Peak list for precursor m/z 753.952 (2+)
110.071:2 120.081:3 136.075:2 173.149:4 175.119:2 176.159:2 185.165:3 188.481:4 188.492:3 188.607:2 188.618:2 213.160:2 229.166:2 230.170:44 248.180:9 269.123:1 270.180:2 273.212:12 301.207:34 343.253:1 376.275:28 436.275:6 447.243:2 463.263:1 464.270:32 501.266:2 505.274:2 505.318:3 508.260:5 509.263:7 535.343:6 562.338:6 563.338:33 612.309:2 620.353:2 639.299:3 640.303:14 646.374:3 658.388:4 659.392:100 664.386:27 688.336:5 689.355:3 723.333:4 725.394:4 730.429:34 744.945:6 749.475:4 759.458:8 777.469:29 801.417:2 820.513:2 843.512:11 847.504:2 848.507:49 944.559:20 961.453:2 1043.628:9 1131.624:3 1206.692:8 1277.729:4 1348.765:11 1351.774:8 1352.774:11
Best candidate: [TMT6plex]-AYVTLAPGEK[TMT6plex]
Reliability: 0.99
Modifications: a TMT 6/10/11-plex tag on the N-terminus and a TMT 6/10/11-plex tag on K10 | Molecular formula: C64[13C]8H117N13[15N]2O19 | Matched intensity: 79% | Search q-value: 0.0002 | From protein: Large ribosomal subunit protein uL23 (rplW, A0A6P1ZCS1) | Observed mass: 1505.889 Da | Stretches of unproven order: none
Marked peaks:
ion	m/z
Y immonium	136.075
intact tag	230.170
a1	273.212
b1	301.207
y1	376.275
a2	436.275
b2	464.270
y2	505.318
a3	535.343
y3	562.338
b3	563.338
b4-H2O	646.374
y4	659.392
b4	664.386
y5	730.429
precursor-H2O 2+	744.945
a5	749.475
b5-H2O	759.458
b5	777.469
a6	820.513
y6	843.512
b6	848.507
y7	944.559
y8	1043.628
b9	1131.624
y9	1206.692

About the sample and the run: Organism: Oceanidesulfovibrio marinus. Protein digestion was performed with trypsin. The instrument was Q Exactive Plus, and the fragmentation method was HCD.